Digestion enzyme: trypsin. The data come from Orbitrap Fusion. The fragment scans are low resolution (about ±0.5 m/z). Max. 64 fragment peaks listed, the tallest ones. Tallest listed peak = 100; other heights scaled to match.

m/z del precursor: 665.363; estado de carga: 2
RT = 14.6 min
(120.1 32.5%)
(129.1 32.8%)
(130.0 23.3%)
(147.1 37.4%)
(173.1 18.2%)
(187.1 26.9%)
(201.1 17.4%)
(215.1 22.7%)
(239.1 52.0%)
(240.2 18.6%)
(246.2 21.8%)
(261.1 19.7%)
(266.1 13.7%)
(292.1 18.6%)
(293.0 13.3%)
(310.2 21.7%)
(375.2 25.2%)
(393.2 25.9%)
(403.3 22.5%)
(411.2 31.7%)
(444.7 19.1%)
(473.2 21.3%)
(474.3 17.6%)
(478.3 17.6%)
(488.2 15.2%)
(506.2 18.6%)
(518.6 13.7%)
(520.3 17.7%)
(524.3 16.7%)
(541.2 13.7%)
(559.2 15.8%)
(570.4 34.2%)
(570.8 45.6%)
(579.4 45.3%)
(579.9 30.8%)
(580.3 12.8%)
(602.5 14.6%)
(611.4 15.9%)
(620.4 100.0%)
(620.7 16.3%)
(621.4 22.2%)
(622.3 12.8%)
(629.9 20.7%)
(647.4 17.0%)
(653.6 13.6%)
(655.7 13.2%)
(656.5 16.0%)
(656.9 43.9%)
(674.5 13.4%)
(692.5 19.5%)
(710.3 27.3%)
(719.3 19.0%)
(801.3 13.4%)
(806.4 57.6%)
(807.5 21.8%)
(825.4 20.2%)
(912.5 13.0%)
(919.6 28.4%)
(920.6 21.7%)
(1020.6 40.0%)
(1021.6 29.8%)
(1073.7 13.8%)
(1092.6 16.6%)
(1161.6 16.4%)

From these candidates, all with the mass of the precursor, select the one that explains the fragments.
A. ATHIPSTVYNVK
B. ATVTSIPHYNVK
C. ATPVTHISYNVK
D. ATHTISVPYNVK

Option D, ATHTISVPYNVK. Number of matched b and y ions: 10 for A, 6 for B, 6 for C and 16 for D.

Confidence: 0.99
Marked peaks: 620.4: y5 | 806.4: y7 | 579.4: y10(2+) | 1020.6: y9 | 147.1: y1 | 129.1: y1-H2O | 411.2: b4 | 1021.6: y9+i | 919.6: y8 | 710.3: b7 | 393.2: b4-H2O | 246.2: y2 | 310.2: b3 | 629.9: y11(2+) | 692.5: b7-H2O | 719.3: y6 | 292.1: b3-H2O | 506.2: b5-H2O or y4-NH3 | 173.1: b2 | 524.3: b5 | 656.5: parent-H2O(2+) | 611.4: b6